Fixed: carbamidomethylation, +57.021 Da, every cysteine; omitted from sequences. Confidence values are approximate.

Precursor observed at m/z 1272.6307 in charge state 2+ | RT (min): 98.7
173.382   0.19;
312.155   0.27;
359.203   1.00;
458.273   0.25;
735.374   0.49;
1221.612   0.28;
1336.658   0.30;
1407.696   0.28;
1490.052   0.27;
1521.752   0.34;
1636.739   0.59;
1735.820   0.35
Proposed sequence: GLVEPVDVVDNADGTQTVNYVPSR (prob. 90%)
PTMs: none; Molecular formula: C109H174N30O40; Mass error: -1.4 ppm; Bond coverage: 9 of 23; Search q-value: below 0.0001; Source protein: Filamin-A (FLNA, P21333); Precursor neutral mass: 2543.247 Da; Order not fixed by the main ion series: G1-V8, G14-V18, N19-Y20, P22-R24
Annotated peaks: 312.155: internal PVD, 359.203: y_3, 458.273: y_4, 735.374: y_6, 1221.612: y_11, 1336.658: y_12, 1407.696: y_13, 1521.752: y_14, 1636.739: y_15, 1735.820: y_16

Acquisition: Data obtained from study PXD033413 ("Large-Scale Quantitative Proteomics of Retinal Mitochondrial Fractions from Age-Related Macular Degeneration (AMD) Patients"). Sample: Homo sapiens. Experimental condition: material: retinal pigment epithelium, organelle-enriched fraction; clinical group: no AMD (Minnesota Grading System stage 1). Proteins were digested with trypsin. Instrument of acquisition: Orbitrap Fusion Lumos.